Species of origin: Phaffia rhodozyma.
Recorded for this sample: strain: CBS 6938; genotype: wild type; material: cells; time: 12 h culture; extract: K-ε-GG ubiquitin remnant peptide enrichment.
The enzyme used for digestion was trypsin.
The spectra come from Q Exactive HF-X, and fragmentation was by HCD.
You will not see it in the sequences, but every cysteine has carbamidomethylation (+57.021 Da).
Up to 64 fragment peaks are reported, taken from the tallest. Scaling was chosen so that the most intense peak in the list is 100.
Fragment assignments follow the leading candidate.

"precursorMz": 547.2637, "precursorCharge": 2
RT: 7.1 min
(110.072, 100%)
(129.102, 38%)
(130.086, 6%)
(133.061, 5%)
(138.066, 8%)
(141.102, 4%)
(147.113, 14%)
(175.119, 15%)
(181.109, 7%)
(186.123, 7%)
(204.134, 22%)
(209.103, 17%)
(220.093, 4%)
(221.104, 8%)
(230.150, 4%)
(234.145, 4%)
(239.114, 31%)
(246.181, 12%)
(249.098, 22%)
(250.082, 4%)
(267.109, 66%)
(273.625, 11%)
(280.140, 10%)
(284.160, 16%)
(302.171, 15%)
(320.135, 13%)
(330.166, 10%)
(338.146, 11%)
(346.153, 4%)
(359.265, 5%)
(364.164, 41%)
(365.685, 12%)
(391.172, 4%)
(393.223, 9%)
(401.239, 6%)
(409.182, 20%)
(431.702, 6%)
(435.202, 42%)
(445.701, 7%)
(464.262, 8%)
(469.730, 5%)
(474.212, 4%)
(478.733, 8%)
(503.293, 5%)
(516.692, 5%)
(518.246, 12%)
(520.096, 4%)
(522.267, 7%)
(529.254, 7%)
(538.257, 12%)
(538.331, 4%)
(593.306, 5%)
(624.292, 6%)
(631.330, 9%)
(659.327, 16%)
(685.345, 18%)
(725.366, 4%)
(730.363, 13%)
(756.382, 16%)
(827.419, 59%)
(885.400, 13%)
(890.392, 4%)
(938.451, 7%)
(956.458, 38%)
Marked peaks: [(147.113, "y1"), (204.134, "y2"), (364.164, "y3"), (435.202, "y4"), (685.345, "y6"), (756.382, "y7"), (827.419, "y8"), (956.458, "y9"), (478.733, "y9(2+)"), (267.109, "b2"), (338.146, "b3"), (409.182, "b4"), (273.625, "b5(2+)"), (659.327, "b6"), (330.166, "b6(2+)"), (730.363, "b7"), (365.685, "b7(2+)"), (890.392, "b8"), (445.701, "b8(2+)"), (474.212, "b9(2+)"), (129.102, "y1-H2O"), (130.086, "y1-NH3"), (186.123, "y2-H2O"), (346.153, "y3-H2O"), (938.451, "y9-H2O"), (469.730, "y9-H2O(2+)"), (249.098, "b2-H2O"), (320.135, "b3-H2O"), (391.172, "b4-H2O"), (239.114, "a2"), (631.330, "a6"), (538.257, "prec-H2O(2+)"), (181.109, "int. AH-CO"), (209.103, "int. AH"), (280.140, "int. AAH"), (393.223, "int. AAHI"), (110.072, "immonium H")]
Top candidate: HEAAHIACGK (0.99)
Modifications: only the fixed ones; Error: -0.6 ppm; Matched intensity: 79%; Bonds covered: 9 of 9; Measured neutral mass: 1092.513 Da; Order not fixed by the main ion series: none